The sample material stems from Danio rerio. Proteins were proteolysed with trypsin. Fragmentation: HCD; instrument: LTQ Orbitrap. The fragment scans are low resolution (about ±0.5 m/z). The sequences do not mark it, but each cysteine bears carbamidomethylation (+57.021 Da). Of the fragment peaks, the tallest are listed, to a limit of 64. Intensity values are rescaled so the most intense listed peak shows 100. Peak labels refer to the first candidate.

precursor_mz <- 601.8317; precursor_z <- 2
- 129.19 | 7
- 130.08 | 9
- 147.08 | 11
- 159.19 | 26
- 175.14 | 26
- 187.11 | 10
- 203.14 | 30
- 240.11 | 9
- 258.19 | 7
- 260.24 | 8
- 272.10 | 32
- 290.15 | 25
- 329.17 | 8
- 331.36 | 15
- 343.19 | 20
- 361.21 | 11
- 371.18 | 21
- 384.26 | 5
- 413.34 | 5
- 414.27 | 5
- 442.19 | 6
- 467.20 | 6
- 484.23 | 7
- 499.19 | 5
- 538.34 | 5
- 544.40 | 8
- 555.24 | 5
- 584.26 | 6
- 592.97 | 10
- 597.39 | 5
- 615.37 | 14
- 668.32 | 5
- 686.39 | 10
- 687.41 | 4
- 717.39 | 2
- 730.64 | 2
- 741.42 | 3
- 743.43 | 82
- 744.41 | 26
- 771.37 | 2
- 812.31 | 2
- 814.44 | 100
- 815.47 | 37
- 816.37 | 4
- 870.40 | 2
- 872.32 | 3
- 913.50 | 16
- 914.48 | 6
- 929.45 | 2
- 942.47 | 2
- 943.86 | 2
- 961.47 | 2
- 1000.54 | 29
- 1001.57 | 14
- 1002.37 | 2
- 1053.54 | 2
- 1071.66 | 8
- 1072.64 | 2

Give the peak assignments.
129.19  y1-18
130.08  y1-17
147.08  y1
175.14  a2
203.14  b2
260.24  y2
272.10  b3-18
290.15  b3
331.36  y3
361.21  a4
371.18  b4-18
413.34  y4-17
442.19  b5-18
499.19  b6-18
544.40  y5
592.97  precursor-18(2+)
597.39  y6-18
615.37  y6
668.32  y7-18
686.39  y7
687.41  y7+i
743.43  y8
744.41  y8+i
814.44  y9
815.47  y9+i
872.32  b10
913.50  y10
914.48  y10+i
1000.54  y11
1001.57  y11+i
1053.54  y12-18
1071.66  y12
1072.64  y12+i

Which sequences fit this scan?
* MASVAGAANVAIK: very strong

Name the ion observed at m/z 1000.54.
m/z 1000.54 = y11; the last 11 residues (SVAGAANVAIK), charge 1+.

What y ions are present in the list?
y1, y2, y3, y5, y6, y7, y8, y9, y10, y11 and y12.

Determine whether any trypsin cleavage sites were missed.
No site was missed.

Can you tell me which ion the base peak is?
Identity of m/z 814.44: y9 - the last 9 residues (AGAANVAIK), charge 1+.